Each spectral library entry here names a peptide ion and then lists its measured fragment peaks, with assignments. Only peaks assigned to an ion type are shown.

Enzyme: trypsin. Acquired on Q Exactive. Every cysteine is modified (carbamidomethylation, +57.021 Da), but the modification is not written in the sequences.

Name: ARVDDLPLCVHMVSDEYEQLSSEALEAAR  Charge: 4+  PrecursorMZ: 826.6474
229.130 25 "y(2)-NH3" | 240.098 196 "internal EQ-H2O" | 242.150 35 "internal QL" | 245.077 41 "internal DE" | 246.156 94 "y(2)" | 258.109 110 "internal EQ" | 288.119 24 "internal SEA" | 293.113 146 "internal EY" | 317.193 268 "y(3)" | 421.171 24 "internal YEQ" |
442.241 76 "b(4)" | 446.236 309 "y(4)" | 495.172 26 "internal SDEY" | 557.268 316 "b(5)" | 559.320 356 "y(5)" | 630.357 339 "y(6)" | 670.352 205 "b(6)" | 759.400 277 "y(7)" | 846.432 426 "y(8)" | 854.910 87 "b(15)++" |
880.487 33 "b(8)" | 915.453 73 "y(9)-H2O" | 919.433 131 "b(16)++" | 933.464 999 "y(9)" | 1000.964 39 "b(17)++" | 1028.537 27 "y(10)-H2O" | 1040.516 42 "b(9)" | 1046.547 255 "y(10)" | 1065.483 36 "b(18)++" | 1065.986 87 "b(18)++ M+1" |
1111.592 63 "a(10)" | 1129.513 30 "b(19)++" | 1139.588 131 "b(10)" | 1157.580 24 "y(11)-NH3" | 1174.607 74 "y(11)"
Confidence: 0.99